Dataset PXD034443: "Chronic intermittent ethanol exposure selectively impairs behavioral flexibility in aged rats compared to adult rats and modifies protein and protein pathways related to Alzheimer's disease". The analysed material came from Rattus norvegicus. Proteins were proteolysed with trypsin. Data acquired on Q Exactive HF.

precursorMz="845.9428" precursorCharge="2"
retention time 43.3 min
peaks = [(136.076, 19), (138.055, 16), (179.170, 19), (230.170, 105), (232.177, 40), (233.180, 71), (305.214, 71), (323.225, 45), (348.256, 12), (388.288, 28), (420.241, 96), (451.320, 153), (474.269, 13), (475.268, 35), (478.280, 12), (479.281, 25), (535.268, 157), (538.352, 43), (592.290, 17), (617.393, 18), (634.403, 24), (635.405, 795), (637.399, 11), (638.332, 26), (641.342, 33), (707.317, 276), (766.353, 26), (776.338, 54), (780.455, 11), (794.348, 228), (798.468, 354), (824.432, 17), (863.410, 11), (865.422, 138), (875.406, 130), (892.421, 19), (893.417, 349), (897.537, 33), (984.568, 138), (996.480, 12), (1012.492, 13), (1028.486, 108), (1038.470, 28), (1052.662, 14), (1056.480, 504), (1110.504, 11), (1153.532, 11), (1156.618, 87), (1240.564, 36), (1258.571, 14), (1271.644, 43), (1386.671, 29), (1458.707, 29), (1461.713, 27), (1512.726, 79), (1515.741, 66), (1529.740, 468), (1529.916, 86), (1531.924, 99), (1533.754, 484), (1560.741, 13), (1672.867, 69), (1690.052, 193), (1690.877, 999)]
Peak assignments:
- y1 +K[TMTpro], 451.320
- y2 +S, 538.352
- y3 +P, 635.405
- y4 +Y, 798.468
- y5 +V, 897.537
- y6 +S, 984.568
- y8 +GN[Deamidated], 1156.618
- y9 +D, 1271.644
- b1 +[TMTpro]-D, 420.241
- b2 +D, 535.268
- b3 +G, 592.290
- b4 +N[Deamidated], 707.317
- b5 +S, 794.348
- b6 +V, 893.417
- b7 +Y, 1056.480
- b8 +P, 1153.532
- b9 +S, 1240.564
- y3-H2O, 617.393
- y4-H2O, 780.455
- b5-H2O, 776.338
- b6-H2O, 875.406
- b7-H2O, 1038.470
- a5, 766.353
- a6, 865.422
- a7, 1028.486
- precursor, 1690.877
- immonium Y, 136.076
- cleaved tag, 305.214
Likeliest peptide: [TMTpro]-DDGN[Deamidated]SVYPSK[TMTpro]
Confidence: 99%
Modifications: a TMTpro tag on the N-terminus, deamidation on N4 and a TMTpro tag on K10
Formula: C61[13C]14H117N13[15N]4O26
Calculated monoisotopic mass: 1689.8707 Da
Mass error: +0.2 ppm
Bonds covered: 9 of 9
Precursor neutral mass: 1689.871 Da
Order taken from the database: none